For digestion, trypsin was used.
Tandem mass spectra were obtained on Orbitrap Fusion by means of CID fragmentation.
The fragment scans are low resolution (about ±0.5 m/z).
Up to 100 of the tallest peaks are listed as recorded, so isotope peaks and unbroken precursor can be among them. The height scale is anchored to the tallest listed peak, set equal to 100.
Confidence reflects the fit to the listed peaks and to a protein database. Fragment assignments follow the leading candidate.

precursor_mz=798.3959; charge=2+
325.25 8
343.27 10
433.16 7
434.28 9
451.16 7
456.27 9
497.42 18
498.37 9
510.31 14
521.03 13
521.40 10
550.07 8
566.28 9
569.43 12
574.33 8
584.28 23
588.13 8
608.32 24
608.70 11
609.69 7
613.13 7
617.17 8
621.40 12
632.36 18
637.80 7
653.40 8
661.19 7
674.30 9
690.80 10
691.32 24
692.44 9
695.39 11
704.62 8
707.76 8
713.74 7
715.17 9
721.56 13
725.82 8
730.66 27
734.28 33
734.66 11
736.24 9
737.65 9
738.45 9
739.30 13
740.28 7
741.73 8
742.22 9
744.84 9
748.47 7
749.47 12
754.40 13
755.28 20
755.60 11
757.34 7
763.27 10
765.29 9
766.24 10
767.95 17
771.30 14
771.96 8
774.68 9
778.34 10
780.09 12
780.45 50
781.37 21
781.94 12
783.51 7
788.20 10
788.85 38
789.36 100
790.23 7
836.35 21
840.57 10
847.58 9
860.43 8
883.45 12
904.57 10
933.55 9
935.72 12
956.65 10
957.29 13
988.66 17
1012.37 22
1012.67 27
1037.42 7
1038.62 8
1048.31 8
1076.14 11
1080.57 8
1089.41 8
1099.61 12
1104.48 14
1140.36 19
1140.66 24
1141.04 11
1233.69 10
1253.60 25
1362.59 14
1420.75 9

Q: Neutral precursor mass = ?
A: That works out to 1594.777 Da: (m/z − 1.00728) × 2.

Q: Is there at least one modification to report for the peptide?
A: None to report.

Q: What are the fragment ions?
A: 434.28 y4; 521.03 y5; 608.32 y6; 755.28 y7; 883.45 y8; 1012.37 y9; 1140.66 y10; 1253.60 y11; 691.32 y12^2; 343.27 b3; 456.27 b4; 584.28 b5; 988.66 b8; 1233.69 b11; 1362.59 b12; 433.16 y8-18^2; 325.25 b3-18; 566.28 b5-18; 695.39 b6-18; 789.36 prec-18^2

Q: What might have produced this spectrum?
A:
- LTQLQEQFSSAESK - very strong, 99%

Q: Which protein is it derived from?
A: Formin-like protein (AB1Y20_001360, A0AB34KBH9), residues 1153 to 1166.